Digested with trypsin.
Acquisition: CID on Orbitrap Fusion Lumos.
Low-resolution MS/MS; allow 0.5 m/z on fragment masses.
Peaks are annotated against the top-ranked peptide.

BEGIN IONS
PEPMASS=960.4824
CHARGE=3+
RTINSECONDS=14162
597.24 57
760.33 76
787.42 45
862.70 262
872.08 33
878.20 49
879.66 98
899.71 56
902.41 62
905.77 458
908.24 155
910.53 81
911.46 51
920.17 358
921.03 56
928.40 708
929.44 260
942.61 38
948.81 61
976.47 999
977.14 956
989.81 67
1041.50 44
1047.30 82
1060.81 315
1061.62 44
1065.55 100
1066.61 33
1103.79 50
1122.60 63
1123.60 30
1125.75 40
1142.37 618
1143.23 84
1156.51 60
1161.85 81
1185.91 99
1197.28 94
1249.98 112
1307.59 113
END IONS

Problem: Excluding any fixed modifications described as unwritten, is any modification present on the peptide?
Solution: Yes. Reportable: a TMT 6/10/11-plex tag on the N-terminus and a TMT 6/10/11-plex tag on K11.

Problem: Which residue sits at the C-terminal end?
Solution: Phenylalanine (F).

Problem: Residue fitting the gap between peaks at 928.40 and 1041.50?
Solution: Spacing 113.10 -> leucine or isoleucine (L/I), residue mass 113.08.

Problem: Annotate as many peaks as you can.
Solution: 597.24 is y5, 760.33 is y6 +Y, 928.40 is y8 +PA, 1041.50 is y9 +I, 1156.51 is y10 +D, 879.66 is y13^2 +PFK(tmt), 908.24 is y14^2 +G, 1047.30 is y16^2 +DY, 1103.79 is y17^2 +L, 787.42 is b5, 902.41 is b6 +D, 1065.55 is b7 +Y, 1122.60 is b8 +G, 862.70 is b11^2 +PFK(tmt), 920.17 is b12^2 +D, 976.47 is b13^2 +I, 1060.81 is b15^2 +PA, 1142.37 is b16^2 +Y, 1185.91 is b17^2 +S, 1249.98 is b18^2 +Q, 1307.59 is b19^2 +D, 929.44 is y8 M+1, 1066.61 is b7 M+1, 1123.60 is b8 M+1

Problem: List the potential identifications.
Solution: (tmt)-SEDILDYGPFK(tmt)DIPAYSQDTF, almost certain, 99%

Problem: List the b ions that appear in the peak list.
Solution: b5, b6, b7, b8, b11, b12, b13, b15, b16, b17, b18 and b19.

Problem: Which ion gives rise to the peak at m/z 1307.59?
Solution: m/z 1307.59 is identified as b19^2, representing the first 19 residues (SEDILDYGPFKDIPAYSQD), charge 2+.

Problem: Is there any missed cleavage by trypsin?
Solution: The chain stayed uncut after K11, which makes 1.